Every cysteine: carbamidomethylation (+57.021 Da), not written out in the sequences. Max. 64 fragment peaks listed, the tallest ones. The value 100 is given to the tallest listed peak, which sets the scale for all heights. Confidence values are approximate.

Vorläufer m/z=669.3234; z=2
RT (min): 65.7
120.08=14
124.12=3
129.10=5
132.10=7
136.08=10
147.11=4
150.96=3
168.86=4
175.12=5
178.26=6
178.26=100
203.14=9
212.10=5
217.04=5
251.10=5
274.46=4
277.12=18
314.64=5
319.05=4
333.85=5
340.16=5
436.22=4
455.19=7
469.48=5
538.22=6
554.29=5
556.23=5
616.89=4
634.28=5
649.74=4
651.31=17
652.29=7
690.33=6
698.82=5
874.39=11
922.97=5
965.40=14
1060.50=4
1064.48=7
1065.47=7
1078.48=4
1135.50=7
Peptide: LPGYTGTDCVAAL
Posterior probability: 0.90
Elemental formula: C58H92N14O20S
Error: -0.8 ppm
Matched intensity: 15%
Bonds covered: 4 of 12
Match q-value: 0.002
Residues whose order the peaks leave open: L1-C9
Identified fragments: 132.10: y1 | 203.14: y2 | 965.40: b9 | 1064.48: b10 | 1135.50: b11 | 136.08: imm. Y

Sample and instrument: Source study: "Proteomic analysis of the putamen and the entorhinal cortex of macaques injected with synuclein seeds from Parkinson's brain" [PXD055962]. Conditions of this sample: organism: Papio (baboon). Enzyme: trypsin. Run on Orbitrap Fusion Lumos, fragmented with HCD.